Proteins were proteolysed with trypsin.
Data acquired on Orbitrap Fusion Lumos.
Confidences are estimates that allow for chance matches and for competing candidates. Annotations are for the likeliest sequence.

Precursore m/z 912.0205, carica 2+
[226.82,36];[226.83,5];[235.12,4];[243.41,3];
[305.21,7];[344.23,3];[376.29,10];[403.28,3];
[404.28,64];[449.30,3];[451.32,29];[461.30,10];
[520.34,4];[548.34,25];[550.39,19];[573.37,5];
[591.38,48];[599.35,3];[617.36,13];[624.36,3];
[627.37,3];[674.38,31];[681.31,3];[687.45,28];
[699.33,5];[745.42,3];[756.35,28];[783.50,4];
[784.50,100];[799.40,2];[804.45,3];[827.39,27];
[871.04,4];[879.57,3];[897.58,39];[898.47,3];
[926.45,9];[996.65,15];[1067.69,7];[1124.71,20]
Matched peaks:
451.32: y1 +K[+304.2071]
550.39: y2 +V
687.45: y3 +H
784.50: y4 +P
897.58: y5 +L
996.65: y6 +V
1067.69: y7 +A
1124.71: y8 +G
404.28: b1 +[+304.2071]-V
461.30: b2 +G
548.34: b3 +S
699.33: b4 +C[+47.9847]
756.35: b5 +G
827.39: b6 +A
926.45: b7 +V
681.31: b4-H2O
376.29: a1
520.34: a3
898.47: a7
235.12: internal-PH
305.21: intact tag
Sequences that fit:
1. [+304.2071]-VGSC[+47.9847]GAVLPHVK[+304.2071] 90%
Mods: a TMTpro tag on the N-terminus, trioxidation on C4 and a TMTpro tag on K12
Formula: C67[13C]14H137N17[15N]4O23S
Precursor error: -0.2 ppm
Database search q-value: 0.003